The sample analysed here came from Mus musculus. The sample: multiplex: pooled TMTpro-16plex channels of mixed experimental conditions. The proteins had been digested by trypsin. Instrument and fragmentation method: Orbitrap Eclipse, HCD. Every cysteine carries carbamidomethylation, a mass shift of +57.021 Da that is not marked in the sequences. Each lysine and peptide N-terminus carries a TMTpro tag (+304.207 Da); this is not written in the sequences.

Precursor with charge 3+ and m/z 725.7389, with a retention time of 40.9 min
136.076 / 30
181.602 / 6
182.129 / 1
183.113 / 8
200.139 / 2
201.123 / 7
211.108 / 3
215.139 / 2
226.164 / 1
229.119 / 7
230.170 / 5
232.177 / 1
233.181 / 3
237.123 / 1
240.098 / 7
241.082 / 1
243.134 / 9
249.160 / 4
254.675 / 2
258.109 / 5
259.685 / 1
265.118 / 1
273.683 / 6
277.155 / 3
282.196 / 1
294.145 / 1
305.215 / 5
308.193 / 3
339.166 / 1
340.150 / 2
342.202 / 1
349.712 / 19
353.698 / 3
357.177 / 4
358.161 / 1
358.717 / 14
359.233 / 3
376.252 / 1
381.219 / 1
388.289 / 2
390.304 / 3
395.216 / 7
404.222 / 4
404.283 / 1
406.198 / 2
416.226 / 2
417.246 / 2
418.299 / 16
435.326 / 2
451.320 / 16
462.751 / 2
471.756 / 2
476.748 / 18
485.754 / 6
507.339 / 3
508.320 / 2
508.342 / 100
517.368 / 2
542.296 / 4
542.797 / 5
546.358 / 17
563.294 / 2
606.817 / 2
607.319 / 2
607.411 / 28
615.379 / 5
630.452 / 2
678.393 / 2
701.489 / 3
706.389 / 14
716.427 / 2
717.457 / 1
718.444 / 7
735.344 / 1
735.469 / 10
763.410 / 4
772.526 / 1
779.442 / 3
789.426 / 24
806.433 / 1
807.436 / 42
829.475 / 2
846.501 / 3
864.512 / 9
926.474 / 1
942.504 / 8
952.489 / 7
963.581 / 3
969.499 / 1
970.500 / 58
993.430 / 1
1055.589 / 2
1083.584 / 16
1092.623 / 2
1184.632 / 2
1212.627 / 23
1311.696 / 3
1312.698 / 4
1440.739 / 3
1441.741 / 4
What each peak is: 136.076 imm. Y; 201.123 internal EV-CO; 211.108 internal EV-H2O; 215.139 internal IE-CO; 226.164 y1++; 229.119 internal EV; 237.123 internal TY-CO; 240.098 internal EQ-H2O; 243.134 internal IE; 249.160 internal YI-CO; 254.675 y2++; 258.109 internal EQ; 265.118 internal TY; 277.155 internal YI; 305.215 whole tag; 339.166 internal VEQ-H2O; 340.150 internal EVE-H2O; 342.202 internal IEV; 357.177 internal VEQ; 358.161 internal EVE; 390.304 a1; 406.198 internal YIE; 418.299 b1; 451.320 y1; 508.342 y2; 546.358 b2; 607.411 y3; 678.393 a3; 706.389 b3; 717.457 y4-H2O; 718.444 y4-NH3; 735.469 y4; 779.442 a4; 789.426 b4-H2O; 807.436 b4; 846.501 y5-H2O; 864.512 y5; 942.504 a5; 952.489 b5-H2O; 963.581 y6; 970.500 b5; 1055.589 a6; 1083.584 b6; 1092.623 y7; 1184.632 a7; 1212.627 b7; 1311.696 b8; 1312.698 b8 isotope; 1440.739 b9; 1441.741 b9 isotope
Candidates:
* LQCTYIEVEQVGK [very high, 99%]
Mods: only the fixed ones | Calculated monoisotopic mass: 2174.1902 Da | Bonds covered: 12 of 12 | Species: Mus musculus | Observed mass: 2174.195 Da